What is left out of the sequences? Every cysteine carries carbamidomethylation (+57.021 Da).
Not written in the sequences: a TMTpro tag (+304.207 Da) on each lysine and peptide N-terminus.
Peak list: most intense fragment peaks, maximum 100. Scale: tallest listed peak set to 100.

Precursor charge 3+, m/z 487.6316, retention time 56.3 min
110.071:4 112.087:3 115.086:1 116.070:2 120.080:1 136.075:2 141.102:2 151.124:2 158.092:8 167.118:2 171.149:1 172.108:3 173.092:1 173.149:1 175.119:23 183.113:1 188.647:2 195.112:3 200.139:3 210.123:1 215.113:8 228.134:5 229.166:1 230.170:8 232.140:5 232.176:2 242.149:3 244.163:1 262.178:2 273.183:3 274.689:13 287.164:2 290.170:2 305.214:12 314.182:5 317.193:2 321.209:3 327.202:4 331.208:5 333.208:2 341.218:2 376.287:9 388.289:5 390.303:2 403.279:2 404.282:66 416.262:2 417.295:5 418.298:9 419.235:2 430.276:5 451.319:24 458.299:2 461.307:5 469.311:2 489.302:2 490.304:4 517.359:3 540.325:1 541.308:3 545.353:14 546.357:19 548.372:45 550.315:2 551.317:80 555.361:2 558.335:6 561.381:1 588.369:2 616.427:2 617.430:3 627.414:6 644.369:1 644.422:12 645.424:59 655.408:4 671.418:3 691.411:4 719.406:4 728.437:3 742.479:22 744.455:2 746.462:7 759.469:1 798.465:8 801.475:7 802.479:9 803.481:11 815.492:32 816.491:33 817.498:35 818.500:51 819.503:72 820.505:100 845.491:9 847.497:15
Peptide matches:
* VM[Oxidation]PAPPPK (very high, 99%)
Mods: oxidation on M2 | Molecular formula: C55[13C]14H115N11[15N]4O16S | Precursor error: +0.8 ppm | Bond coverage: 6 of 7 | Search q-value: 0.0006 | Protein's organism: Mus musculus
Ions assigned:
551.317,b2
404.282,b1
645.424,y3
548.372,y2
451.319,y1
742.479,y4
274.689,y2++
305.214,cleaved tag
376.287,a1
627.414,y3-H2O
655.408,b4-CH4SO
691.411,a4
719.406,b4

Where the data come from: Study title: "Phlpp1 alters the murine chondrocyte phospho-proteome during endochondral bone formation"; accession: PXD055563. The sample originates from Mus musculus. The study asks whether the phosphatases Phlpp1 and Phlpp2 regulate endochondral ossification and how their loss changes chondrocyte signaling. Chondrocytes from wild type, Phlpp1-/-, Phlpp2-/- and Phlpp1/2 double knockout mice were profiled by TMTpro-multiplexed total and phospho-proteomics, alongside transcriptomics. The sample: material: chondrocytes; extract: total protein (unenriched); fraction: 10. Digestion: trypsin. Note that the instrument was Orbitrap Fusion Lumos.